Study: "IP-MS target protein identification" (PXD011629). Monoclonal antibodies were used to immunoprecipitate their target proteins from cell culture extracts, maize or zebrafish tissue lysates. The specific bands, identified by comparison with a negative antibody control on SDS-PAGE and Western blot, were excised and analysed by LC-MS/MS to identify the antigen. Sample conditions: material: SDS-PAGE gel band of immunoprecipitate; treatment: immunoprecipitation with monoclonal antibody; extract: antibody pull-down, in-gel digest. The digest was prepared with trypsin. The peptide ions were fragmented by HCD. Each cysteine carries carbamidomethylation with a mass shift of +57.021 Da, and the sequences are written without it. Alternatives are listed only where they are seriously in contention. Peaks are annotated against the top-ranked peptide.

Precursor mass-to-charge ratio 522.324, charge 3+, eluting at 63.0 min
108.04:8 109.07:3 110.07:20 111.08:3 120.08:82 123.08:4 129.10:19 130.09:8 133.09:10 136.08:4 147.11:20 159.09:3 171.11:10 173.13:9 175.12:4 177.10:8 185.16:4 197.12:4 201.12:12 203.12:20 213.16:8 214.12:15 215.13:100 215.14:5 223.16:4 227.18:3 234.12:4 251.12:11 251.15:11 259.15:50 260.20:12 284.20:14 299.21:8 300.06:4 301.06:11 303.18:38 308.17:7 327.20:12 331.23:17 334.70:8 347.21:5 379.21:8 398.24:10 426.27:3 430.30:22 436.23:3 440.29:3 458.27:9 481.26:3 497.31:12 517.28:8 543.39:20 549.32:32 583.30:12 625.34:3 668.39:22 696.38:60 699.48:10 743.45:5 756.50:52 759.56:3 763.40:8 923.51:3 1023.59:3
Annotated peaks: 147.11 y1 +K, 260.20 y2 +L, 331.23 y3 +A, 430.30 y4 +V, 543.39 y5 +L, 699.48 y7 +GV, 756.50 y8 +G, 251.15 b2 +IH, 308.17 b3 +G, 379.21 b4 +A, 549.32 b6 +LG, 696.38 b7 +F, 923.51 b10 +LGG, 129.10 y1-H2O, 130.09 y1-NH3, 223.16 a2, 668.39 a7, 171.11 internal LG, 185.16 internal VL-CO, 213.16 internal VL, 214.12 internal GGV, 284.20 internal LVA, 327.20 internal LGGV, 110.07 imm H, 120.08 imm F
Peptide: IHGALGFLGGVLVALK
Probability correct: 99%
Modifications: none; Chemical formula: C75H125N19O17; Calculated mass: 1563.9501 Da; Explained intensity: 54%; Backbone bonds with an ion: 13 of 15; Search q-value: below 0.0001; Taxon: Homo sapiens; Precursor neutral mass: 1563.950 Da; Stretches of unproven order: I1-H2, L5-G6